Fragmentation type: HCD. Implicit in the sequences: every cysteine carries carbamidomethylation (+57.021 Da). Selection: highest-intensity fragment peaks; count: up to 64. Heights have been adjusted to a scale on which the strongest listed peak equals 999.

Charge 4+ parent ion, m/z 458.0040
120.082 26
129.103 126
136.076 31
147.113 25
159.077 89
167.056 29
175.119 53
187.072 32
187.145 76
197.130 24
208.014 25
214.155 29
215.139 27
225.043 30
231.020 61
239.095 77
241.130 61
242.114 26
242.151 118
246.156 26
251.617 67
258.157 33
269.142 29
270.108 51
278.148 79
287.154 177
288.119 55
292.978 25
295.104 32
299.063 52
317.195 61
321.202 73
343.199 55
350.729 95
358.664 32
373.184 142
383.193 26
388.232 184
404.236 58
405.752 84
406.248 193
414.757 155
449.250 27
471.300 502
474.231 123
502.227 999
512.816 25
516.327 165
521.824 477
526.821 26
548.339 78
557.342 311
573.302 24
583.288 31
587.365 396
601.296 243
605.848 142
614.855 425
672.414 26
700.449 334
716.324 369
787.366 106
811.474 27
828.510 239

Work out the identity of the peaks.
y5 = 516.33; y6 = 587.37; y7 = 700.45; y7++ = 350.73; y8 = 828.51; y8++ = 414.76; y9++ = 471.30; y10++ = 521.82; y11++ = 557.34; y12++ = 614.86; b2 = 258.16; b3 = 373.18; b4 = 502.23; b4++ = 251.62; b5 = 601.30; b6 = 716.32; b6++ = 358.66; b7 = 787.37; y8-NH3 = 811.47; y8-NH3++ = 406.25; y10-H2O++ = 512.82; y11-H2O++ = 548.34; y12-H2O++ = 605.85; b2-NH3 = 241.13; b5-H2O = 583.29; a4 = 474.23; a5 = 573.30; int DA-CO = 159.08; int DA = 187.07; int TL-CO = 187.15; int TL-H2O = 197.13; int LQ-CO = 214.16; int TL = 215.14; int LQ = 242.15; int DAT-H2O = 270.11; int DAT = 288.12; int TLQ = 343.20

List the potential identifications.
TRDEVDATLQIAKLNAA, fairly high

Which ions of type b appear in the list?
b2, b3, b4, b5, b6 and b7.

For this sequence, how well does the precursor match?
Against the calculated m/z of 457.9995, the error is +9.7 ppm.